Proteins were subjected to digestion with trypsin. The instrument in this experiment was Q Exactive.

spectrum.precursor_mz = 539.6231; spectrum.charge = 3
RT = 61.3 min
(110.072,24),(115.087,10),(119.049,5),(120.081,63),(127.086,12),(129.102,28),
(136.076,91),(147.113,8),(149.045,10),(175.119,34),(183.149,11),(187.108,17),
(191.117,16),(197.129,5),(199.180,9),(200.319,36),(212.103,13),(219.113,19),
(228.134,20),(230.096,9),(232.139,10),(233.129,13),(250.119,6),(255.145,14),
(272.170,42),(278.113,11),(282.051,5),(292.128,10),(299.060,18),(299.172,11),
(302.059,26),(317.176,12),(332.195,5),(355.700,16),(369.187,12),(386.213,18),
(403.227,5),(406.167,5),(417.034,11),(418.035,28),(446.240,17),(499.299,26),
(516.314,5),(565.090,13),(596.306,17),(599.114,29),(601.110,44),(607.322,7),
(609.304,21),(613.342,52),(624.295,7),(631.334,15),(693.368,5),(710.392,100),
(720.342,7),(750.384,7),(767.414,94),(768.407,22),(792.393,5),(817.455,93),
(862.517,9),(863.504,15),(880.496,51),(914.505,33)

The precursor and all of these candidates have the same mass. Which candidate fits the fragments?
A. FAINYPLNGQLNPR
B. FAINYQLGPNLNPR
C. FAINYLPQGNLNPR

Answer: B

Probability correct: 99%
Ion assignments:
y6: 710.39
y7: 767.41
immonium Y: 136.08
immonium F: 120.08
y5: 613.34
y8: 880.50
y2: 272.17
y1: 175.12
y4: 499.30
b5: 609.30
IN internal: 228.13
b2: 219.11
y3: 386.21
b4: 446.24
y5-17: 596.31
a2: 191.12
y6^2: 355.70
y2-17: 255.15
PN internal: 212.10
y3-17: 369.19
NY internal: 278.11
AIN internal: 299.17
YQ internal: 292.13
b6-17: 720.34
y7-17: 750.38
NY-28 internal: 250.12
b3: 332.20
y6-17: 693.37